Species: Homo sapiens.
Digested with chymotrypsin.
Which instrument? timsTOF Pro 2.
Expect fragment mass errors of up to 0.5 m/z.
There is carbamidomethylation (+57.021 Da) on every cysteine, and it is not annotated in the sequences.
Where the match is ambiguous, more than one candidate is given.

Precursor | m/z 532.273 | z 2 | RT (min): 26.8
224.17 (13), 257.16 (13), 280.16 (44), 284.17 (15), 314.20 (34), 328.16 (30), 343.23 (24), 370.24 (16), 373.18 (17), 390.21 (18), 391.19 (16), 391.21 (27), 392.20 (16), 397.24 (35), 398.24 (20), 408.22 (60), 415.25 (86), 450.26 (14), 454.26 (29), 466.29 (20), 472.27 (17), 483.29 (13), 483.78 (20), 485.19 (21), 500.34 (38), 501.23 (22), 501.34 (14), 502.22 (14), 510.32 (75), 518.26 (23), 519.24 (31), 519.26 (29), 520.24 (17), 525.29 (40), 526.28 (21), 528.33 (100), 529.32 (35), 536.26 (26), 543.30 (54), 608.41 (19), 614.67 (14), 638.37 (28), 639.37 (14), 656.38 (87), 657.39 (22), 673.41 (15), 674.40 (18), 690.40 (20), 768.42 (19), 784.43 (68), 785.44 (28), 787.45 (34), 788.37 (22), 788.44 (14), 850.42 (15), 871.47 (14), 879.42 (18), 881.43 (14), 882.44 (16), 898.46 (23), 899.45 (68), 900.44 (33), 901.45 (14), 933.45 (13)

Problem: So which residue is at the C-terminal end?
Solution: F (phenylalanine).

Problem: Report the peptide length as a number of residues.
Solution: Number of residues: 9.

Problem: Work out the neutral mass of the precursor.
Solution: 1062.531 Da, the result of (m/z minus 1.00728) times 2.

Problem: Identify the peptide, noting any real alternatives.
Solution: IAETLQQNF
Probability correct: 99%

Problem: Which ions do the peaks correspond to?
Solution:
* 280.16 = y2
* 314.20 = b3
* 390.21 = y3-H2O
* 391.21 = y3-NH3
* 397.24 = b4-H2O
* 408.22 = y3
* 415.25 = b4
* 510.32 = b5-H2O
* 519.26 = y4-NH3
* 528.33 = b5
* 529.32 = b5 iso1
* 536.26 = y4
* 638.37 = b6-H2O
* 656.38 = b6
* 657.39 = b6 iso1
* 784.43 = b7
* 785.44 = b7 iso1
* 879.42 = y7
* 881.43 = b8-NH3
* 898.46 = b8
* 933.45 = y8-NH3

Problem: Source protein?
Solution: Interphotoreceptor matrix proteoglycan 2 (IMPG2, Q9BZV3), residues 358 to 366.

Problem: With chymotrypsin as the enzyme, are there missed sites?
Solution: 1 altogether: after L5.